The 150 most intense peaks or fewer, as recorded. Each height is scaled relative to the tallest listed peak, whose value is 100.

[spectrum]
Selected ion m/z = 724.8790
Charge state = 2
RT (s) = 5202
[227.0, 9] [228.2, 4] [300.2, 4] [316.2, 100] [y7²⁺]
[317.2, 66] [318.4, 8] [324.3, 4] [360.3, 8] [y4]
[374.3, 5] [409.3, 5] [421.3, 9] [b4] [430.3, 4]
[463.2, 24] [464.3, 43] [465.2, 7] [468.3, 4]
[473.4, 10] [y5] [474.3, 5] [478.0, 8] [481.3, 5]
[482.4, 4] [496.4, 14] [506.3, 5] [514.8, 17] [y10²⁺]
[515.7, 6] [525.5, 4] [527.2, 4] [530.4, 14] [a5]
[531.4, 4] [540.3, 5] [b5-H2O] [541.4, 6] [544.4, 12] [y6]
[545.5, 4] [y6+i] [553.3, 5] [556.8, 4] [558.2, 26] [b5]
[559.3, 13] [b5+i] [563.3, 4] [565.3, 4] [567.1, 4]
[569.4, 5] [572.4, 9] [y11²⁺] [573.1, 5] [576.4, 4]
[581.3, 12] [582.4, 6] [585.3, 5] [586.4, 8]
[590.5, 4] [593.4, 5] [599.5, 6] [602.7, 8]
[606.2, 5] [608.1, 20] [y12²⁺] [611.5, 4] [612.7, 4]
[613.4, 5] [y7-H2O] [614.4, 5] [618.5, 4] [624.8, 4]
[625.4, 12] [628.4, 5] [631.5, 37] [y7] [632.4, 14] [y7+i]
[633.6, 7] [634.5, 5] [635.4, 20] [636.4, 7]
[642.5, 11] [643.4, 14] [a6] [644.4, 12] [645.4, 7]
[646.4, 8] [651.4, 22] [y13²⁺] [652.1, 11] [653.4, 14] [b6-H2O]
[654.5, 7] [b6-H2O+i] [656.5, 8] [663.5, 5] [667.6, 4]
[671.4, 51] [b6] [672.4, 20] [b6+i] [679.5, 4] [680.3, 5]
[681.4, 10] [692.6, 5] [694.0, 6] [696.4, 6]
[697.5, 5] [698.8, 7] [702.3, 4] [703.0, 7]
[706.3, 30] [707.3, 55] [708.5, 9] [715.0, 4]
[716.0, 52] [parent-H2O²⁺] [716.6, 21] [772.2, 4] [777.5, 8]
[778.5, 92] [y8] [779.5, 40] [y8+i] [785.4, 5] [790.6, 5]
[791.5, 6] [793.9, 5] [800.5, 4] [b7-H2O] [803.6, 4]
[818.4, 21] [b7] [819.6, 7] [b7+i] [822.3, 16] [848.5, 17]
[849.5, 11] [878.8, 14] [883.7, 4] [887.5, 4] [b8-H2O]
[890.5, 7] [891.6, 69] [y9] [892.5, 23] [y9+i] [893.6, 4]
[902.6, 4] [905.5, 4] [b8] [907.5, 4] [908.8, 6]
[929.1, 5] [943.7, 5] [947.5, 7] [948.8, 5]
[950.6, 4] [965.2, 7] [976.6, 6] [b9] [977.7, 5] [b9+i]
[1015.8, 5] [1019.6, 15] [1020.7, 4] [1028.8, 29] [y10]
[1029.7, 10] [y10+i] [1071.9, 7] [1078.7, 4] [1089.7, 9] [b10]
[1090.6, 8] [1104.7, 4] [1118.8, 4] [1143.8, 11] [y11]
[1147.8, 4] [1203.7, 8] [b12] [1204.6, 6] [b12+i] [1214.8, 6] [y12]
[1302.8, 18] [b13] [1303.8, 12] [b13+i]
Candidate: FSADHLFSALGGVK
Certainty: 99%
Alternative assignments: none found
Chemical formula: C67H101N17O19
Monoisotopic mass: 1447.7460 Da
Backbone bonds with an ion: 12 of 13
Protein: Transporter (MXAN_6976, Q1CWY2)
Protein's organism: Myxococcus xanthus
Termini: one end was not made by the enzyme

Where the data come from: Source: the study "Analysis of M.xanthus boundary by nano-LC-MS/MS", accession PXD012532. The sample derives from Myxococcus xanthus DK 1622. Sample conditions: strain: DK1622; material: colony cells from interaction zone; medium: CTT agar (1.5%); pairing: wild type with wild type (non-boundary); genotype: wild type. The protease used was trypsin. Tandem mass spectra were obtained on LTQ Orbitrap Velos by means of CID fragmentation. Fragments were measured at unit resolution, so match them within 0.5 m/z.